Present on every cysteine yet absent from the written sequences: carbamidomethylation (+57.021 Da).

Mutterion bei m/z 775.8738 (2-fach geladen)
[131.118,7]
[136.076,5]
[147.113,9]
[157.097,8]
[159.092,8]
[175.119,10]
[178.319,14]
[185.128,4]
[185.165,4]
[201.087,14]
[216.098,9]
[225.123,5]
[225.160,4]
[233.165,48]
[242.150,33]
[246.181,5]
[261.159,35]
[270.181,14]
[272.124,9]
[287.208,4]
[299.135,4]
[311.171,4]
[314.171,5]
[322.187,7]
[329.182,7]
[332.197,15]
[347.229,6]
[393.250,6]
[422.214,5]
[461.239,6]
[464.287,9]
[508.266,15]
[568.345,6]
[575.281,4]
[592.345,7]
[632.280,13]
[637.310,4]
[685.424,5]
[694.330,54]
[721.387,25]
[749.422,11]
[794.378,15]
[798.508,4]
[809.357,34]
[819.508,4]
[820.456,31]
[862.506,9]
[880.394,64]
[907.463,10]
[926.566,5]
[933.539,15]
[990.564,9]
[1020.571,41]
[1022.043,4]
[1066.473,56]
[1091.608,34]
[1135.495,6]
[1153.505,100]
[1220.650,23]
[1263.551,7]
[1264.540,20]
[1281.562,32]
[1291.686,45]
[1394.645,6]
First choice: GVIQSWADGEWFR (50%); alternatively GVLQSWADGEWFR (50%)
The I/L forms fit the peaks equally well.
Measured neutral mass: 1549.733 Da
Annotation (best match):
157.097 b2
159.092 immonium W
175.119 y1
216.098 internal-QS
242.150 internal-IQ
270.181 b3
311.171 internal-IQS-H2O
322.187 y2
329.182 internal-IQS
508.266 y3
632.280 y10-H2O++
637.310 y4
694.330 y5
809.357 y6
880.394 y7
1066.473 y8
1135.495 y9-H2O
1153.505 y9
1263.551 y10-H2O
1264.540 y10-NH3
1281.562 y10
1394.645 y11
Probable co-eluting peptide: FLAEASLVEQAFVK, 2+, precursor 776.43. Ions: y1 147.113, y2 246.181, b2 261.159, b3 332.197, y3 393.250, b4 461.239, y4 464.287, y5 592.345, y6 721.387, y7 820.456, y8 933.539, y9 1020.571, y10 1091.608, y11 1220.650, y12 1291.686

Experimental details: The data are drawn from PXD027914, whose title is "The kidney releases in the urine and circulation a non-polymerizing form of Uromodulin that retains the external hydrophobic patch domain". Sample details: organism: Homo sapiens; method: Orbitrap Fusion Lumos, trypsin digest, EThcD. Enzyme used for proteolysis: trypsin. Fragmentation was carried out by HCD.